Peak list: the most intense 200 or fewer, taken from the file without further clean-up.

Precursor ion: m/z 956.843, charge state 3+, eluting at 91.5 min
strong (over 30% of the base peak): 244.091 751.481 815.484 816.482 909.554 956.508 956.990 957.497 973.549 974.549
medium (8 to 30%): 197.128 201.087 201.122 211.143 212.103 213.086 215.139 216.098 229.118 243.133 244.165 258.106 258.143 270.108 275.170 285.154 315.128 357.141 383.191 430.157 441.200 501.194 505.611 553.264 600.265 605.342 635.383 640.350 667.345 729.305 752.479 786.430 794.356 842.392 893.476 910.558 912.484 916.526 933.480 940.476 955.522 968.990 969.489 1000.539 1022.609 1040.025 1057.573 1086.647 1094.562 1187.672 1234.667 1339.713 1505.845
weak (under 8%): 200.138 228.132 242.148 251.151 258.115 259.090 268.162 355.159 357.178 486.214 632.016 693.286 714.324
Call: NEADAVEIISGLSPDGLTLGTPIAM[+15.9949]LVR
Chance of being right: 90%
Next best: none found
PTMs: oxidation on M25
Matched intensity: 45%
Bonds covered: 13 of 27
Protein: Chorismate synthase (PTTT1_LOCUS28382, A0A8J9X4I6)
Location: 84-111
Protein's organism: Phaeodactylum tricornutum
Observed mass: 2867.507 Da
Order not shown by the fragments: N1-E2, I9-L17, P22-I23, A24-R28
Assignments: 605.342 = y5 | 815.484 = y7 | 916.526 = y8 | 973.549 = y9 | 1086.647 = y10 | 1187.672 = y11 | 244.091 = b2 | 315.128 = b3 | 430.157 = b4 | 501.194 = b5 | 600.265 = b6 | 729.305 = b7 | 842.392 = b8 | 751.481 = y7-CH4SO | 909.554 = y9-CH4SO | 216.098 = a2 | 258.106 = int(ADA) | 258.143 = int(ISG) | 270.108 = int(PDG) | 357.141 = int(SPDG) | 357.178 = int(ADAV) | 383.191 = int(PDGL) | 752.479 = y7-CH4SO isotope | 816.482 = y7 isotope | 910.558 = y9-CH4SO isotope | 974.549 = y9 isotope

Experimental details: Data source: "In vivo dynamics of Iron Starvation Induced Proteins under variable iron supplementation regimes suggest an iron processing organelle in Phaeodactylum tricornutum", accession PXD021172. The specimen is from Phaeodactylum tricornutum. The sample: material: cells. The proteins had been digested by trypsin. Tandem mass spectra were obtained on Q Exactive Plus.